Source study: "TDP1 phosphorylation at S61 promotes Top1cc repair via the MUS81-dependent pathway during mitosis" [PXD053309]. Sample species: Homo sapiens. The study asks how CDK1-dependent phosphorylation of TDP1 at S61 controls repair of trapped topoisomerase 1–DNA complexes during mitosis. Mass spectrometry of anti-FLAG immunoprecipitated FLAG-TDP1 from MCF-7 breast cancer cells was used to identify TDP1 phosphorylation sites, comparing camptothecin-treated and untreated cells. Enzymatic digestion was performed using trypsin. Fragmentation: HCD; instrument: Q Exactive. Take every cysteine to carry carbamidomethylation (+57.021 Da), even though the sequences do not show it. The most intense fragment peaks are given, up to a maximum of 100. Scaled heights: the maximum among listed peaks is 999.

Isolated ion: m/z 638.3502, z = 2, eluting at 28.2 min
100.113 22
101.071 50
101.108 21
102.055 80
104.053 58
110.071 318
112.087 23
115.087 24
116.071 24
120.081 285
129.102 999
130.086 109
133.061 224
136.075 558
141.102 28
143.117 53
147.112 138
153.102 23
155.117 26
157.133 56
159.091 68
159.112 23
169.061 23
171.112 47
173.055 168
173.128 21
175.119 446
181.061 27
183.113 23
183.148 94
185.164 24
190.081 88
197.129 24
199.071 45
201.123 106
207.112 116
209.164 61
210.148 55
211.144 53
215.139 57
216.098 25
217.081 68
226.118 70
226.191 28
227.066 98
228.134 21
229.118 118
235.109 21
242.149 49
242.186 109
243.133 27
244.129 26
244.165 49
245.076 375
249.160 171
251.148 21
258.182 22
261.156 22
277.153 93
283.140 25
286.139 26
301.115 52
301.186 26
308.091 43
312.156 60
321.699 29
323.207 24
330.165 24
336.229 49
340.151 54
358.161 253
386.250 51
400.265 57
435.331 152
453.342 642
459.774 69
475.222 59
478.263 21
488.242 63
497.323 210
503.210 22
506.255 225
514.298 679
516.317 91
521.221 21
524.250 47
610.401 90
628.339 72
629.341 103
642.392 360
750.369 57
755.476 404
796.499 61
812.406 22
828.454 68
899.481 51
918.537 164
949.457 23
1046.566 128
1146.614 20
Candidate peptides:
  EDLYLKPIQ[+0.9840]R [confident]
Modified residues: deamidation on Q9
Formula: C58H94N14O18
Precursor mass error: -0.9 ppm
Explained intensity: 37%
Bond coverage: 6 of 9
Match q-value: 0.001
Protein match: Elongation factor 2 (EEF2, P13639)
Position in protein: 440-449
Organism: Homo sapiens
Observed mass: 1274.686 Da
Order taken from the database: E1-D2, P7-Q9
Fragment matches:
* 101.108 = immonium K
* 102.055 = a1
* 112.087 = immonium R-17
* 136.075 = immonium Y
* 175.119 = y1
* 217.081 = a2
* 227.066 = b2-18
* 245.076 = b2
* 321.699 = y5(2+)
* 330.165 = a3
* 340.151 = b3-18
* 358.161 = b3
* 459.774 = y7(2+)
* 478.263 = b8-17(2+)
* 503.210 = b4-18
* 514.298 = y4
* 516.317 = y8(2+)
* 521.221 = b4
* 629.341 = precursor-18(2+)
* 642.392 = y5
* 755.476 = y6
* 918.537 = y7